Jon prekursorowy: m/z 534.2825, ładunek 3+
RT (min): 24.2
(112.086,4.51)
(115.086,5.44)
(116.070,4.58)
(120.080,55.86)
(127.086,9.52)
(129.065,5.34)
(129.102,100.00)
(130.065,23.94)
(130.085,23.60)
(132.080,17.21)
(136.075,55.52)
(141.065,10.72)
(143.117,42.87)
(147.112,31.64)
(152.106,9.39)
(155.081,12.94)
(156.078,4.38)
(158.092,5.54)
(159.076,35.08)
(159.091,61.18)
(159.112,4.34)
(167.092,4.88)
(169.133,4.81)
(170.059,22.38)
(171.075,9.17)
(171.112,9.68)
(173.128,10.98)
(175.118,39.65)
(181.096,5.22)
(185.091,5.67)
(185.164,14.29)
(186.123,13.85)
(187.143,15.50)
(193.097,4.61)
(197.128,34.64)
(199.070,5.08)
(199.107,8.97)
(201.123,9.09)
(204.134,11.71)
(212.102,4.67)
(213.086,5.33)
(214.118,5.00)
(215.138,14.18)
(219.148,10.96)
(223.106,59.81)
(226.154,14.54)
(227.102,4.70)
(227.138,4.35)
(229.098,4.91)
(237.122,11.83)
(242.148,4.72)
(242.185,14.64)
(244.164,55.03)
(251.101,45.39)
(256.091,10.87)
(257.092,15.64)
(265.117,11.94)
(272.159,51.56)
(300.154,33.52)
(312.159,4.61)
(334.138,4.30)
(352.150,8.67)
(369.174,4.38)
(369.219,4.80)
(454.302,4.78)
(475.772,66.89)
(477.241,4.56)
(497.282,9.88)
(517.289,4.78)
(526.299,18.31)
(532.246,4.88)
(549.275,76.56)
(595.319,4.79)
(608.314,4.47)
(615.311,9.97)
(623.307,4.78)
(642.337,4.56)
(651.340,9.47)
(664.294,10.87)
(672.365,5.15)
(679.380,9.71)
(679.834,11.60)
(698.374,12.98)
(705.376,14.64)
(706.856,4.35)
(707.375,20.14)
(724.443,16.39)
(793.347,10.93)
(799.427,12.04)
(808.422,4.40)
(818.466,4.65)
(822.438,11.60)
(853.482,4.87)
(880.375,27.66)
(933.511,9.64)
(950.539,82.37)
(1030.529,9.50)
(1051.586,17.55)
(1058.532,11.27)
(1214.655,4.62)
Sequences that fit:
1. (cam)-LESYTPENRPLPK 60%
2. LE(cam)SYTPENRPLPK 15%
3. something else 25%
The fragments leave the site open.
Annotation, assuming the first: 112.086 is immonium R-NH3 | 129.102 is y1-H2O | 130.085 is y1-NH3 | 136.075 is immonium Y | 143.117 is a1 | 147.112 is y1 | 171.112 is b1 | 226.154 is y2-H2O | 227.138 is y2-NH3 | 244.164 is y2 | 272.159 is a2 | 300.154 is b2 | 334.138 is internal-SYT-H2O | 352.150 is internal-SYT | 369.174 is b3-H2O | 454.302 is y4 | 475.772 is y8++ | 517.289 is y9-H2O++ | 526.299 is y9++ | 642.337 is y11-H2O++ | 651.340 is y11++ | 706.856 is y12-H2O++ | 724.443 is y6 | 853.482 is y7 | 933.511 is y8-NH3 | 950.539 is y8 | 1051.586 is y9 | 1214.655 is y10

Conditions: The biological source of the sample is Phaeodactylum tricornutum. Protein cleavage by trypsin. Measured on Q Exactive Plus.